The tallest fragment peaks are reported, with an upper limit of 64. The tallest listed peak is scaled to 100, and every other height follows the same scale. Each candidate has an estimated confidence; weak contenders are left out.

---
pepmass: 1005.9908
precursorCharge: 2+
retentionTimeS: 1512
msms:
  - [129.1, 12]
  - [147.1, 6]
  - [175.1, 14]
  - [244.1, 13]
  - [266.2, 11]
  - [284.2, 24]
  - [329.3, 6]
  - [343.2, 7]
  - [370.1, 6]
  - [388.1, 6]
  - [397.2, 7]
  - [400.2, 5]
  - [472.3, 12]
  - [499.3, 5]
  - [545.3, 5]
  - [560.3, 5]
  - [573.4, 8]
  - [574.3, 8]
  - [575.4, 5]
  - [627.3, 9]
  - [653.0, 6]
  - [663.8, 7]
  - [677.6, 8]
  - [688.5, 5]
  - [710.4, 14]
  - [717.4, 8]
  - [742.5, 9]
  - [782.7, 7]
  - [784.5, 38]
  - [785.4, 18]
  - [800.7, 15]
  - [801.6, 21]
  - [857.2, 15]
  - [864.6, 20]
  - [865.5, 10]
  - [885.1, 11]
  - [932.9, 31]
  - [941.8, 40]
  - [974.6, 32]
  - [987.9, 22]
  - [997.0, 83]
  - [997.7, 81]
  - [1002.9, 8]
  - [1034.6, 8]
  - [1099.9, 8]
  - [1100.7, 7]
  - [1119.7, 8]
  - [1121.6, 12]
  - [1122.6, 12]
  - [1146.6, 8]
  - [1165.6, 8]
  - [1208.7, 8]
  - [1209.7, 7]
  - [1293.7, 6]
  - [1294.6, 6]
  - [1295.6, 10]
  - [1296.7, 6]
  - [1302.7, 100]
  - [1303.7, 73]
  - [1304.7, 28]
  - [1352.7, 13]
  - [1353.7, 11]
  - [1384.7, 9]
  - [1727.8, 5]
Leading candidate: EEELQGALARGDDETLHK
Probability correct: 99%
PTMs: none
Calculated monoisotopic mass: 2009.9654 Da
Precursor error: +0.8 ppm
Intensity explained: 28%
Bonds covered: 8 of 17
Observed mass: 2009.967 Da
Order taken from the database: L4-G11, E14-T15
Fragment annotation: 147.1 -> y1 | 284.2 -> y2 | 397.2 -> y3 | 627.3 -> y5 | 742.5 -> y6 | 857.2 -> y7 | 941.8 -> y17 2+ | 388.1 -> b3 | 1384.7 -> b13 | 1727.8 -> b16 | 864.6 -> b16 2+ | 129.1 -> y1-H2O | 266.2 -> y2-H2O | 370.1 -> b3-H2O | 932.9 -> b17 2+ or y17-H2O 2+ | 997.0 -> p-H2O 2+

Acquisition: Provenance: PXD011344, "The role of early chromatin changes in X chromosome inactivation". Taxonomy: Mus musculus. The sample: strain: TX1072 female embryonic stem cell line or derived clone; material: embryonic stem cell nuclear extract; extract: anti-FLAG immunoprecipitation, on-bead digest. Protein digestion was performed with trypsin. Precursors were fragmented using HCD; instrument: Orbitrap Fusion. The fragment scans are low resolution (about ±0.5 m/z).